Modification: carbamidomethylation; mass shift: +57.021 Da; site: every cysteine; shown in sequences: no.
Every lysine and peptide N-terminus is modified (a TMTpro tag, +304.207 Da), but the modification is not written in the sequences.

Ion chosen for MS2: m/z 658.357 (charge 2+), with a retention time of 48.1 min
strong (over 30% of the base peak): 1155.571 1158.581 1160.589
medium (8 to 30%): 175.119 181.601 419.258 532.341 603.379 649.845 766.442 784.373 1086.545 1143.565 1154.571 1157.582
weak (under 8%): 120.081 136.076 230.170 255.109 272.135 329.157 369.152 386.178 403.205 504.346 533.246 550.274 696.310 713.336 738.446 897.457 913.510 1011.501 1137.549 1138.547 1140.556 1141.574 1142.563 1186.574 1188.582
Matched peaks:
y1	175.119
y4	403.205
y5	550.274
y6	713.336
y7	784.373
y8	897.457
b1	419.258
b2	532.341
b3	603.379
b4	766.442
b5	913.510
y2-NH3	272.135
y3-NH3	329.157
y4-NH3	386.178
y5-NH3	533.246
y6-NH3	696.310
a2	504.346
a4	738.446
parent-NH3^2+	649.845
imm(F)	120.081
imm(Y)	136.076
What it could be:
1) NIAYFGGNR 99%
Chemical formula: C53[13C]7H91N15[15N]2O16
Monoisotopic mass: 1314.7005 Da
Species: Mus musculus
Observed mass: 1314.699 Da

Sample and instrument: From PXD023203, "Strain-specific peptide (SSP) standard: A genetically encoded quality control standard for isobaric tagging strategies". The sample was obtained from Mus musculus. The digest was prepared with trypsin. The fragmentation method was HCD, and the measurements were made on Orbitrap Eclipse.